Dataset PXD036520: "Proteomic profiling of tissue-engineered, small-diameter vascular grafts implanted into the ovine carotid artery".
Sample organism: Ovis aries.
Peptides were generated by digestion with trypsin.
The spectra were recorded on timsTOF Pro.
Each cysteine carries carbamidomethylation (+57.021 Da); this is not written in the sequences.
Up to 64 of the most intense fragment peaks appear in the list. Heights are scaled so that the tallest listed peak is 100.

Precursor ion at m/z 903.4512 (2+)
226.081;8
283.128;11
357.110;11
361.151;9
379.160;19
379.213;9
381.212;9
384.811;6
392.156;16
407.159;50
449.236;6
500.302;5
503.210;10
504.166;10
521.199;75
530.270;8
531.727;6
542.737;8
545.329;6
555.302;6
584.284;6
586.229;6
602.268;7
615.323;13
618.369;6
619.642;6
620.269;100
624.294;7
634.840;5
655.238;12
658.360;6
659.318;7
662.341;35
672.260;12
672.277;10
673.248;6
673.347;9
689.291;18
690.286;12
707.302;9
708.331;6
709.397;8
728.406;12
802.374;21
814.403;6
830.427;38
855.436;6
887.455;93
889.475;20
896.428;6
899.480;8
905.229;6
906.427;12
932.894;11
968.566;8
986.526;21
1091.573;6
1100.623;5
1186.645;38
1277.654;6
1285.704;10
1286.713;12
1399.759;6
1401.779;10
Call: [+42.0106]-SNYNVSLVGPAPWGFR
Chance of being right: 0.99
Other candidates: none
Modifications: acetylation on the N-terminus
Molecular formula: C84H120N22O23
Intensity explained: 64%
Backbone bonds with an ion: 9 of 15
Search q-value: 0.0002
Peak identities: [(620.269, "b5"), (887.455, "y8"), (521.199, "b4"), (407.159, "b3"), (1186.645, "y11"), (830.427, "y7"), (662.341, "y5"), (802.374, "b7-H2O"), (986.526, "y9"), (379.160, "a3"), (689.291, "b6-H2O"), (392.156, "internal NYN"), (690.286, "b6-NH3"), (1286.713, "y12 13C"), (504.166, "b4-NH3"), (1285.704, "y12"), (707.302, "b6"), (379.213, "y3"), (226.081, "b2-H2O"), (602.268, "b5-H2O"), (1399.759, "y13"), (634.840, "y12-NH3^2+")]